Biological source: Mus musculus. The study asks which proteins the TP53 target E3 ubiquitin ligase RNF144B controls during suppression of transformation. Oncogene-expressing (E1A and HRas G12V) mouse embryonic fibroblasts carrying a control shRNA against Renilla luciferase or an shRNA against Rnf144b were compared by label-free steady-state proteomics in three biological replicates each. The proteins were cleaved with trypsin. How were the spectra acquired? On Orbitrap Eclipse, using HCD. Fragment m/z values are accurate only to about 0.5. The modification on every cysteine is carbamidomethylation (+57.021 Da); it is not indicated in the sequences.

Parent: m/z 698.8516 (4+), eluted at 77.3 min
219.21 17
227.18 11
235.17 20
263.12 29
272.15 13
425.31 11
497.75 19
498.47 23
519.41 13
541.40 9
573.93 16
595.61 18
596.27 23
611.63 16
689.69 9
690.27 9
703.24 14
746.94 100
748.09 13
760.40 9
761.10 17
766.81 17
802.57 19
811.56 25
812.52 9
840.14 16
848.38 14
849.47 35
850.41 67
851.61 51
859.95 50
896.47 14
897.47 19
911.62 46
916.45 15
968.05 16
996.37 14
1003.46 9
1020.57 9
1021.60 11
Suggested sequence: GLTMGGLEVISITDNTPVPHN[Deamidated]GCRPR
Posterior probability: 75%
Could also be: GLTMGGLEVISITDNTPVPHNGCR[Deamidated]PR 5%
Source protein: Small ribosomal subunit protein uS11m (Mrps11, Q9DCA2) | Organism: Mus musculus
Peak labels, assuming the first: 850.41 [b17++], 911.62 [y16++], 811.56 [y14++], 897.47 [y7], 497.75 [y8++], 761.10 [y13++], 968.05 [y17++], 272.15 [y2 or b3], 760.40 [y6], 541.40 [y14+++]